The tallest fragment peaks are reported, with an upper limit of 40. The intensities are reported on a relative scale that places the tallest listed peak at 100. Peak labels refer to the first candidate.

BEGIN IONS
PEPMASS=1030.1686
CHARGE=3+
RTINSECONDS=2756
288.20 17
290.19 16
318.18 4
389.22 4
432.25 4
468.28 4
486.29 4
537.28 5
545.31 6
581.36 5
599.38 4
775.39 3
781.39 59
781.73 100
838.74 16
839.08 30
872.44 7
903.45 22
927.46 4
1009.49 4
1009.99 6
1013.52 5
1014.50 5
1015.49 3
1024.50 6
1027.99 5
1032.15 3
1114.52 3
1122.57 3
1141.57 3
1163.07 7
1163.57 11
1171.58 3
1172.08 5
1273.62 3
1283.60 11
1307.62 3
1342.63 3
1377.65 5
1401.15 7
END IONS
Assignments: 903.45: y15^2+, 288.20: y2, 290.19: a2, 1163.57: y20-NH3^2+ isotope, 1283.60: b12, 872.44: y7, 1163.07: y20-NH3^2+, 1401.15: b25^2+, 545.31: y4, 1009.99: y17^2+ isotope, 1024.50: prec-NH3^3+, 1377.65: y25-NH3^2+, 537.28: internal-PARPD, 1172.08: y20^2+ isotope, 389.22: b3, 1009.49: y17^2+, 318.18: b2, 775.39: y6, 1171.58: y20^2+
Sequence: (cam)-FLAADGDPARPDGSWTFAQRPTEQELR, toss-up

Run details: Sample organism: Homo sapiens. The study asks how SIRT6 and the anaphase-promoting complex (APC/C) regulate each other during mitosis. HEK293T cells stably expressing FLAG-tagged SIRT6 or an empty vector were arrested in mitosis with paclitaxel, and anti-FLAG immunoprecipitates were analysed by affinity purification mass spectrometry to find SIRT6 interaction partners. Recorded for this sample: strain: HEK293T; material: cells; treatment: paclitaxel (mitotic arrest); time: mitosis; medium: DMEM with 10% fetal bovine serum; extract: anti-FLAG immunoprecipitation, in-gel digest. Digestion was done with trypsin. Which instrument and fragmentation? Q Exactive HF and HCD.